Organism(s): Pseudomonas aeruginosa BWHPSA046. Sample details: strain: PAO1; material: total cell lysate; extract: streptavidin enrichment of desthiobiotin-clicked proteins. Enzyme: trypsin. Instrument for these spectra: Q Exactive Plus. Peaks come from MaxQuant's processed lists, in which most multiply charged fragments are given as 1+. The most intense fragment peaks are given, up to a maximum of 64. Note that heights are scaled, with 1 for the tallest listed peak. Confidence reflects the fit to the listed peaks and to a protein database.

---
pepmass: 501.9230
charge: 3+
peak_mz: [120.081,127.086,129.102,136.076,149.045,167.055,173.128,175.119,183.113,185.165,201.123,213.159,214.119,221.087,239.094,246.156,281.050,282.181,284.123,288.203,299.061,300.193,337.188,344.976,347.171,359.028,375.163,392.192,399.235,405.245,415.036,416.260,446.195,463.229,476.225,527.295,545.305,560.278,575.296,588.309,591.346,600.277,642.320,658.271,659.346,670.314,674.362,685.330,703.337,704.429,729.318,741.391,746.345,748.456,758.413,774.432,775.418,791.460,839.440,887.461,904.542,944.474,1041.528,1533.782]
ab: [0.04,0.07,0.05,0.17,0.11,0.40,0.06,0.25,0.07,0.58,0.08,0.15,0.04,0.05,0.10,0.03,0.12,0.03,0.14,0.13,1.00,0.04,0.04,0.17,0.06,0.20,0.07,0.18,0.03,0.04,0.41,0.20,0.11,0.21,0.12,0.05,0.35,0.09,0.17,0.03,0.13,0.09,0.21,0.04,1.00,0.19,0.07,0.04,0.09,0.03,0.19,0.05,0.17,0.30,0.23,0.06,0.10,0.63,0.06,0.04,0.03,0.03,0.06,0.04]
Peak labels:
136.076	imm Y
175.119	y1
284.123	internal PGE
288.203	y2
375.163	b3-NH3
392.192	b3
399.235	y3-NH3
416.260	y3
463.229	b4
527.295	y4-H2O
545.305	y4
560.278	b5
600.277	b6-NH3
642.320	y5-NH3
659.346	y5
729.318	b7-NH3
741.391	y6-NH3
746.345	b7
758.413	y6
887.461	y7
944.474	y8
1041.528	y9
Proposed peptide: YGK[Carbamyl]APGEVNEQLR (65%); else [Carbamyl]-YGKAPGEVNEQLR (25%)
The peaks do not settle the modification site.
Precursor neutral mass: 1502.747 Da